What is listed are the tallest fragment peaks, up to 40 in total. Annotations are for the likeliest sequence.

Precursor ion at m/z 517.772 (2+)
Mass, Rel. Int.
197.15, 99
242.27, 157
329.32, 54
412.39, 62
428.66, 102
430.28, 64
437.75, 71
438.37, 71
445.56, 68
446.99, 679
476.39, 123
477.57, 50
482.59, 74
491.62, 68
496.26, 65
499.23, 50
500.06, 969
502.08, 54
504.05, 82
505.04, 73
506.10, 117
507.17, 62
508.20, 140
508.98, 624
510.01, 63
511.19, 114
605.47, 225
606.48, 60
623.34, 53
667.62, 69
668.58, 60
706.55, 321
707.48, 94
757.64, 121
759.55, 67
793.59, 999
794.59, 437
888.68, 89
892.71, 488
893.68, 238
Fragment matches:
m/z 476.39: y4
m/z 605.47: y5 +E
m/z 706.55: y6 +T
m/z 793.59: y7 +S
m/z 892.71: y8 +V
m/z 446.99: y8 2+
m/z 482.59: y9 2+ +A
m/z 242.27: b3 +AAV
m/z 329.32: b4 +S
m/z 430.28: b5 +T
m/z 759.55: b8 +ETV
m/z 888.68: b9 +E
m/z 412.39: b5-H2O
m/z 508.98: precursor-H2O 2+
m/z 477.57: y4 isotope
m/z 606.48: y5 isotope
m/z 707.48: y6 isotope
m/z 794.59: y7 isotope
m/z 893.68: y8 isotope
Rank 1: AAVSTETVEK (secure)
Molecular formula: C43H75N11O18
Bond coverage: 8 of 9
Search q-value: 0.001
Source protein: Ferredoxin--NADP reductase, chloroplastic (SELMODRAFT_272335, D8TDR8)
Protein's organism: Selaginella moellendorffii
Order taken from the database: T7-V8

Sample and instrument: Sample from Selaginella moellendorffii. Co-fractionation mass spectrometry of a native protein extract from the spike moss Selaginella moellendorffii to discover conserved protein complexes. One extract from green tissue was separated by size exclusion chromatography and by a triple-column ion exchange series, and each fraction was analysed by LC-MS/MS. Conditions of this sample: run type: fraction series; material: green tissue; extract: native protein extract, size exclusion chromatography; fraction: SEC fraction 26. The proteins were cleaved with trypsin. Mass spectrometer used: Orbitrap Fusion Lumos. Fragment m/z values are accurate only to about 0.5.